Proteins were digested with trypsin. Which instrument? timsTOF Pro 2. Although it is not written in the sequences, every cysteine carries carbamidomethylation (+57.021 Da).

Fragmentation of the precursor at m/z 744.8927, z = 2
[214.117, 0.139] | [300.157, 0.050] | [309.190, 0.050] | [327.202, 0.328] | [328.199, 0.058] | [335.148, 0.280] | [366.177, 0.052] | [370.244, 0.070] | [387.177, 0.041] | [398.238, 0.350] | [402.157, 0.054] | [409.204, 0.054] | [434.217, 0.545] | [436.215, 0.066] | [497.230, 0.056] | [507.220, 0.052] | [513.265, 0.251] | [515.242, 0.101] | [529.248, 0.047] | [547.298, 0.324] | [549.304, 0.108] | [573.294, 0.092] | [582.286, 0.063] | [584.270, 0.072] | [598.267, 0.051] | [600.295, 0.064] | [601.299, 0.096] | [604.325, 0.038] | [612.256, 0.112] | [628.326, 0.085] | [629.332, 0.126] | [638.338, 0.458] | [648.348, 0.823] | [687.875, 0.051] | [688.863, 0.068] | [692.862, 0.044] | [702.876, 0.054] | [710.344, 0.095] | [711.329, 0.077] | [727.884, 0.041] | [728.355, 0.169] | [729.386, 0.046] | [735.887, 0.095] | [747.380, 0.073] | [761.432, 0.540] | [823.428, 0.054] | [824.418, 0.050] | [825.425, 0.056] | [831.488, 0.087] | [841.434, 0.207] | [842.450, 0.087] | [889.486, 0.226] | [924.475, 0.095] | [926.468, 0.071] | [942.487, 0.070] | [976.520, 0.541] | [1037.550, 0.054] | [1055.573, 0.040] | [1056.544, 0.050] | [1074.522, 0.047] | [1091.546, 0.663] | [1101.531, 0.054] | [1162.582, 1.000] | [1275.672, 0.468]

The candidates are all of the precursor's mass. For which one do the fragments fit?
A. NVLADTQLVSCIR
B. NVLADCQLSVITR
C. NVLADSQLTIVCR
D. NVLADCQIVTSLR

C fits best. b and y ion matches: 10 for A, 10 for B, 21 for C and 10 for D.

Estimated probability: 0.99
Fragment matches: 1162.582 (y10+), 648.348 (y5+), 1091.546 (y9+), 434.217 (y3+), 976.520 (y8+), 761.432 (y6+), 1275.672 (y11+), 638.338 (y11++), 398.238 (b4+), 327.202 (b3+), 547.298 (y4+), 335.148 (y2+), 513.265 (b5+), 889.486 (y7+), 841.434 (b8+), 728.355 (b7+), 214.117 (b2+), 629.332 (y11-H2O++), 710.344 (b7-H2O+), 924.475 (b9-H2O+), 735.887 (prec-H2O++), 711.329 (b7-NH3+), 370.244 (a4+), 942.487 (b9+), 600.295 (b6+), 582.286 (b6-H2O+), 402.157 (ADSQ internal), 1037.550 (b10-H2O+), 823.428 (b8-H2O+), 687.875 (y12++), 300.157 (LAD internal), 309.190 (b3-H2O+), 824.418 (b8-NH3+), 1074.522 (y9-NH3+), 1055.573 (b10+)